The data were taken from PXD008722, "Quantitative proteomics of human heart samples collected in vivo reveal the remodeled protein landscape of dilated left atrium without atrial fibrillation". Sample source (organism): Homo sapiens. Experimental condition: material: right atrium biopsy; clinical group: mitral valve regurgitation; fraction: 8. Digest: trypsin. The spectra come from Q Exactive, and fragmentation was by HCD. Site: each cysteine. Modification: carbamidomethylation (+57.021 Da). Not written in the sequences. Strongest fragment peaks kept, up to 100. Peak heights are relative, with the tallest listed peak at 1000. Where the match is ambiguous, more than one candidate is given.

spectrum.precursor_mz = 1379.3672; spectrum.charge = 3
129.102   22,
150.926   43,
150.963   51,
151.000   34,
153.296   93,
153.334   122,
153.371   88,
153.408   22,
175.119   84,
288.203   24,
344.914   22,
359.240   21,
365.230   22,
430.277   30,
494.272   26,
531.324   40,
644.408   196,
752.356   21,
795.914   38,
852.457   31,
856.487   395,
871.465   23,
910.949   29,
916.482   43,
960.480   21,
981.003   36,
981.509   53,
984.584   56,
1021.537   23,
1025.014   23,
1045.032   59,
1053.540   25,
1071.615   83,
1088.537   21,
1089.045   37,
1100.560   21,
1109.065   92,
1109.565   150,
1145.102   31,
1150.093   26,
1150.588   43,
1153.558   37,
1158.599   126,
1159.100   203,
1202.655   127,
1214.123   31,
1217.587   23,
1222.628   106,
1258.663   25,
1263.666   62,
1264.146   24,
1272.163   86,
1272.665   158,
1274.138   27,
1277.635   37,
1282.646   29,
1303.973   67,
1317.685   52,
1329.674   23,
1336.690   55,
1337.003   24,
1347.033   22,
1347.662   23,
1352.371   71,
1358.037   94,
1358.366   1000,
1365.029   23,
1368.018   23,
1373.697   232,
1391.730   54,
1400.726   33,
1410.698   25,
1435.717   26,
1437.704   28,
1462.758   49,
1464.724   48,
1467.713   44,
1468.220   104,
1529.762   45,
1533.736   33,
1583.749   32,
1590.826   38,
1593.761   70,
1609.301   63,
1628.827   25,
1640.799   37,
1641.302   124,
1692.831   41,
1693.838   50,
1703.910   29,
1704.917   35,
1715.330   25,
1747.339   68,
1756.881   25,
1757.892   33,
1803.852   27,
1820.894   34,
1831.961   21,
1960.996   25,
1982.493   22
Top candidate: KVHEEEIRELQAQLQEQQVQVEM(ox)DMSKPDLTAALR 99%
Calculated monoisotopic mass: 4135.0678 Da | Error: +2.9 ppm | Explained intensity: 63% | Bond coverage: 29 of 34 | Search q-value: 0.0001 | Source protein: Desmin (DES, P17661) | Order taken from the database: K1-H3, I7-R8, P28-D29
Labelled peaks: 175.119 y1, 288.203 y2, 359.240 y3, 365.230 b3, 430.277 y4, 494.272 b4, 531.324 y5, 644.408 y6, 752.356 b6, 795.914 b13++, 852.457 b14++, 856.487 y8, 910.949 y16++, 916.482 b15++, 960.480 y17++, 981.003 b16++, 981.509 b16++ 13C, 984.584 y9, 1021.537 b8, 1045.032 b17++, 1071.615 y10, 1088.537 y19++, 1089.045 y19++ 13C, 1100.560 b18-NH3++, 1109.065 b18++, 1109.565 b18++ 13C, 1150.093 b19-NH3++, 1150.588 b9, 1158.599 b19++, 1159.100 b19++ 13C, 1202.655 y11, 1214.123 b20-NH3++, 1222.628 b20++, 1263.666 b10, 1272.163 b21++, 1272.665 b21++ 13C, 1317.685 y12, 1336.690 b22++, 1358.037 parent-CH4SO+++, 1373.697 parent-NH3+++, 1391.730 b11, 1400.726 y13-CH4SO, 1462.758 b12, 1464.724 y13, 1467.713 b24++, 1468.220 b24++ 13C, 1529.762 y14-CH4SO, 1590.826 b13, 1593.761 y14, 1628.827 y15-CH4SO, 1640.799 b27++, 1641.302 b27++ 13C, 1692.831 y15, 1693.838 y15 13C, 1703.910 b14, 1704.917 b14 13C, 1756.881 y16-CH4SO, 1757.892 y16-CH4SO 13C, 1803.852 y16-NH3, 1820.894 y16, 1831.961 b15, 1960.996 b16